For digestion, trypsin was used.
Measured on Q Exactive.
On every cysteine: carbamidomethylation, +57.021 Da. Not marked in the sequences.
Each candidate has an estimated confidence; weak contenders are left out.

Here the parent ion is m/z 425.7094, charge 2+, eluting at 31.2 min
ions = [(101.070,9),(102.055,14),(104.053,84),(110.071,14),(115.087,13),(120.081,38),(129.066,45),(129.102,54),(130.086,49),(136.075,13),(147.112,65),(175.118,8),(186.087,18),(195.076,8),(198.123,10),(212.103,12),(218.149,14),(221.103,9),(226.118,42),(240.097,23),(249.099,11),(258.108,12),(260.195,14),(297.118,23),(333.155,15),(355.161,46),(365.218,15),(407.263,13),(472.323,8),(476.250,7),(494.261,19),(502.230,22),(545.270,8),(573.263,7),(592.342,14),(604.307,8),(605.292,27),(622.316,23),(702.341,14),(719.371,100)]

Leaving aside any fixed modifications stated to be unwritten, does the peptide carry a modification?
No.

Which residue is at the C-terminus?
K = lysine.

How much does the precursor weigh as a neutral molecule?
Neutral mass = 2 × (m/z − 1.00728) = 849.404 Da.

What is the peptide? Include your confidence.
MPQEFAK (almost certain, 99%)

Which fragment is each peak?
[(101.070, "imm. Q"), (102.055, "imm. E"), (104.053, "imm. M"), (120.081, "imm. F"), (129.102, "y1-H2O+"), (130.086, "y1-NH3+"), (147.112, "y1+"), (198.123, "PQ-CO internal"), (218.149, "y2+"), (226.118, "PQ internal"), (240.097, "QE-H2O internal"), (258.108, "QE internal"), (355.161, "PQE internal"), (365.218, "y3+"), (476.250, "y4-H2O+"), (494.261, "y4+"), (502.230, "PQEF internal"), (573.263, "PQEFA internal"), (604.307, "y5-H2O+"), (605.292, "y5-NH3+"), (622.316, "y5+"), (702.341, "y6-NH3+"), (719.371, "y6+")]

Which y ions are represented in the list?
y1, y2, y3, y4, y5 and y6.

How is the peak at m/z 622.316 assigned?
m/z 622.316: y5+, the last 5 residues (QEFAK), charge 1+.

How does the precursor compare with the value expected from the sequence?
Using the theoretical m/z of 425.7100, one obtains an error of -1.4 ppm.

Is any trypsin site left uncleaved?
The peptide contains none.